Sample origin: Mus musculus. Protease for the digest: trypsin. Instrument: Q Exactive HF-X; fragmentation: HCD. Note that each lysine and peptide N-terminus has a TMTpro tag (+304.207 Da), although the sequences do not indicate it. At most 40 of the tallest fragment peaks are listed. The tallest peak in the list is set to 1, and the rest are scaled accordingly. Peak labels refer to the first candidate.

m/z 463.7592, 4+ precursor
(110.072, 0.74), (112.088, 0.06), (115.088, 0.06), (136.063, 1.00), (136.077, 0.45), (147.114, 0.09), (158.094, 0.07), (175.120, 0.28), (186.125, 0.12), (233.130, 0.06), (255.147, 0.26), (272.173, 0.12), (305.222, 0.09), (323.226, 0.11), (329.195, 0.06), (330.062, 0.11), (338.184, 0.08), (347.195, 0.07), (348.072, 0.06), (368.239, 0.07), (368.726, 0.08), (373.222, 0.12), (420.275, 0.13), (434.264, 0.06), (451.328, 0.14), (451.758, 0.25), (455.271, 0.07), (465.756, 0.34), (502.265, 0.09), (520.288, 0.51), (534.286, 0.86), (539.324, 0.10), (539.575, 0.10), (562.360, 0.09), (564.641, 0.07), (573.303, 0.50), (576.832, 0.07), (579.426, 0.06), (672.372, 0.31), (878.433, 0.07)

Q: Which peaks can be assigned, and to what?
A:
  175.120 y1
  272.173 y2
  373.222 y3
  502.265 y4
  573.303 y5
  672.372 y6
  434.264 b1
  465.756 b6 2+
  534.286 b7 2+
  158.094 y1-NH3
  255.147 y2-NH3
  110.072 immonium H
  112.088 immonium R-NH3

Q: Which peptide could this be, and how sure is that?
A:
* EDRPGAHIVAETPR [secure, 99%]

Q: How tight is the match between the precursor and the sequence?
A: Theoretical m/z 463.7554; mass error +8.3 ppm.